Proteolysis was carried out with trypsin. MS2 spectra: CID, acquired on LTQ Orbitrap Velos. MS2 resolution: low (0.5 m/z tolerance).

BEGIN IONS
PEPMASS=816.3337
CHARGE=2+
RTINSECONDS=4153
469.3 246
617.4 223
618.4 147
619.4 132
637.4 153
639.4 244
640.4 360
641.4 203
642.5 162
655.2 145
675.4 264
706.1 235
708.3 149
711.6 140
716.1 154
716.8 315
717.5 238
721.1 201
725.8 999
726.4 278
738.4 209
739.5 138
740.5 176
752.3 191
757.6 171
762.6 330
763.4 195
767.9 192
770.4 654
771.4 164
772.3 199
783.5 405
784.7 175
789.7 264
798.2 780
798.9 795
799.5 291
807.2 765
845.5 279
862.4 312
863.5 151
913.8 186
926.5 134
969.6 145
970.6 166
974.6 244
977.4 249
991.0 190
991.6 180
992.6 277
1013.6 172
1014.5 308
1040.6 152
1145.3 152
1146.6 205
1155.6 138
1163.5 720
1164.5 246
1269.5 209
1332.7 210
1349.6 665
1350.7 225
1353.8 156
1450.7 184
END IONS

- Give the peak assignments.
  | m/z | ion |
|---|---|
| 469.3 | y3 |
| 655.2 | y5 |
| 770.4 | y6 |
| 926.5 | y8 |
| 1040.6 | y9 |
| 1269.5 | y11 |
| 862.4 | b8 |
| 977.4 | b9 |
| 1163.5 | b11 |
| 1349.6 | b12 |
| 1450.7 | b13 |
| 752.3 | y6-H2O |
| 845.5 | b8-NH3 |
| 807.2 | precursor-H2O++ |
| 771.4 | y6 13C |
| 863.5 | b8 13C |
| 1164.5 | b11 13C |
| 1350.7 | b12 13C |

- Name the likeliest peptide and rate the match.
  {"QYANDNGVDGEWTY": "99%"}

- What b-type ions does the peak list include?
  b8, b9, b11, b12 and b13.

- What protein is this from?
  Immunoglobulin G-binding protein G (spg, P06654, Streptococcus sp.), residues 258 to 271.

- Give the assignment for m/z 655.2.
  The peak at m/z 655.2 is assigned to y5, which represents the last 5 residues (GEWTY), charge 1+.

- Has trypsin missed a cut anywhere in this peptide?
  The peptide contains none.